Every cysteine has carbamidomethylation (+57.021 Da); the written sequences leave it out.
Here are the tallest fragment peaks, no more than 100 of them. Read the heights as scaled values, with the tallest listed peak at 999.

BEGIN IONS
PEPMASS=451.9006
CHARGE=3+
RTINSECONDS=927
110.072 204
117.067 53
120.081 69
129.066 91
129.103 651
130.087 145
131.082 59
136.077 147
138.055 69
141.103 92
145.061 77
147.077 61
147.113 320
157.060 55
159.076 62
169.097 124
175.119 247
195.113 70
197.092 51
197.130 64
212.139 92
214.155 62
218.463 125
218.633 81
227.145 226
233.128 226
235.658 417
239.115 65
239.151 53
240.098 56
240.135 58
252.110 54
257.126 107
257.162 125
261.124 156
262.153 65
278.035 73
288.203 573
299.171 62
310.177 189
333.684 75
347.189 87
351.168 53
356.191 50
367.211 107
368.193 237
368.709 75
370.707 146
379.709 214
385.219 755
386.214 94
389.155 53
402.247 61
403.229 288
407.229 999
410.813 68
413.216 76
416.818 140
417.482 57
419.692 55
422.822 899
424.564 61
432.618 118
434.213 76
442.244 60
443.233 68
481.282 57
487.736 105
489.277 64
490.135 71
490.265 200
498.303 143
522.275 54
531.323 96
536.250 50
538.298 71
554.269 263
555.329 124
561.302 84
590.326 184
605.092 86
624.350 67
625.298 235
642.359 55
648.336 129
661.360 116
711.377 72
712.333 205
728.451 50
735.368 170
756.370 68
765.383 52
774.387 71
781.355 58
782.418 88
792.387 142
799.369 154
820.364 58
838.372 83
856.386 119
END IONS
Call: KQQIGSSAM[+15.9949]PYK [high]
Monoisotopic mass: 1352.6758 Da
Precursor error: +3.0 ppm
Matched intensity: 46%
Cleavages seen: 10 of 11
Measured neutral mass: 1352.680 Da
Termini: one end was not made by the enzyme
Order not fixed by the main ion series: K1-Q2
Fragment ions: 129.103 = y1-H2O, 130.087 = y1-NH3, 136.077 = imm(Y), 147.077 = y2-NH3²⁺, 147.113 = y1, 239.151 = b2-H2O, 240.135 = b2-NH3, 257.162 = b2, 299.171 = int(QIG), 310.177 = y2, 356.191 = b7-H2O²⁺, 367.211 = b3-H2O, 368.193 = b3-NH3, 385.219 = b3, 407.229 = y3, 419.692 = y8-H2O²⁺, 481.282 = b4-NH3, 490.265 = y4-CH4SO, 498.303 = b4, 536.250 = y4-H2O, 538.298 = b5-NH3, 554.269 = y4, 555.329 = b5, 561.302 = y5-CH4SO, 624.350 = b6-H2O, 625.298 = y5, 642.359 = b6, 648.336 = y6-CH4SO, 711.377 = b7-H2O, 712.333 = y6, 735.368 = y7-CH4SO, 781.355 = y7-H2O, 782.418 = b8-H2O, 792.387 = y8-CH4SO, 799.369 = y7, 838.372 = y8-H2O, 856.386 = y8

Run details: The biological source of the sample is Homo sapiens. Enzyme: trypsin. Recorded with HCD fragmentation (instrument: Q Exactive).